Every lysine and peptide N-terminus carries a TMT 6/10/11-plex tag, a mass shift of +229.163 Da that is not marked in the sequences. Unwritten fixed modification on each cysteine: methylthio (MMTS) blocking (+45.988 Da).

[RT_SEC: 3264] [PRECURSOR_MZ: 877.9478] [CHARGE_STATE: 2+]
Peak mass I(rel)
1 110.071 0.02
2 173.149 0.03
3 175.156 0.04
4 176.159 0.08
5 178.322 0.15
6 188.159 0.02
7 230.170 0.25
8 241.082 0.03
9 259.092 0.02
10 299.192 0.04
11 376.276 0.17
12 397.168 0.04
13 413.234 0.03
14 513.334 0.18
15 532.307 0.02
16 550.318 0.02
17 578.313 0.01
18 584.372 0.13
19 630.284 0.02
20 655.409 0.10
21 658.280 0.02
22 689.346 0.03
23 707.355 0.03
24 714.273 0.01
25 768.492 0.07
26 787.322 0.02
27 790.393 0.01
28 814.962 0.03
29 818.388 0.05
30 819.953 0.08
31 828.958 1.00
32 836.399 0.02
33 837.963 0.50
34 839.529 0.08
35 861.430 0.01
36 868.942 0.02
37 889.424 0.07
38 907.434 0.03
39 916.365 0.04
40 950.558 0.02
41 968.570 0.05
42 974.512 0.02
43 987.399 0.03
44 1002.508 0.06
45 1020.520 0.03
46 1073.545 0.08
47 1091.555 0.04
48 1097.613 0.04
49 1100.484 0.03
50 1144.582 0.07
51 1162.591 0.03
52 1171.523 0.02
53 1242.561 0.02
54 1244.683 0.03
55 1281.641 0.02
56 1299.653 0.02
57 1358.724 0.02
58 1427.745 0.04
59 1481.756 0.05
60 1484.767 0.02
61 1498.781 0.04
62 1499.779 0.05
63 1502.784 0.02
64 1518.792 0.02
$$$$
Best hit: S(ph)NFEEALAAHK, 0.99
Modifications: phosphorylation on S1 | Chemical formula: C69[13C]8H122N17[15N]2O25P | Calculated mass: 1753.8806 Da | Share of listed intensity explained: 65% | Cleavages seen: 10 of 10 | Protein match: Protein disulfide-isomerase (P4hb, P09103) | Taxon: Mus musculus | Measured neutral mass: 1753.881 Da | Order not fixed by the main ion series: none
Identified fragments: 376.28 y1 +K | 513.33 y2 +H | 584.37 y3 +A | 655.41 y4 +A | 768.49 y5 +L | 839.53 y6 +A | 968.57 y7 +E | 1097.61 y8 +E | 1244.68 y9 +F | 1358.72 y10 +N | 397.17 b1 +S(ph) | 658.28 b3 +NF | 787.32 b4 +E | 916.37 b5 +E | 987.40 b6 +A | 1100.48 b7 +L | 1171.52 b8 +A | 1242.56 b9 +A | 950.56 y7-H2O | 413.23 b2-H3PO4 | 689.35 b4-H3PO4 | 818.39 b5-H3PO4 | 889.42 b6-H3PO4 | 1002.51 b7-H3PO4 | 1073.55 b8-H3PO4 | 1144.58 b9-H3PO4 | 1281.64 b10-H3PO4 | 630.28 a3 | 828.96 precursor-H3PO4++ | 868.94 precursor-H2O++ | 241.08 internal EE-H2O | 259.09 internal EE | 110.07 Imm-H | 230.17 whole tag

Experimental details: The origin of the sample is Mus musculus. The sample: strain: C57BL/6J; material: quadriceps muscle; extract: TiO2 phosphopeptide enrichment (acetyl-lysine flow-through); sex: male; mixed groups: young, aged, aged + Corylin, pooled reference. Digested with trypsin. The experiment used Orbitrap Fusion Lumos as its mass spectrometer.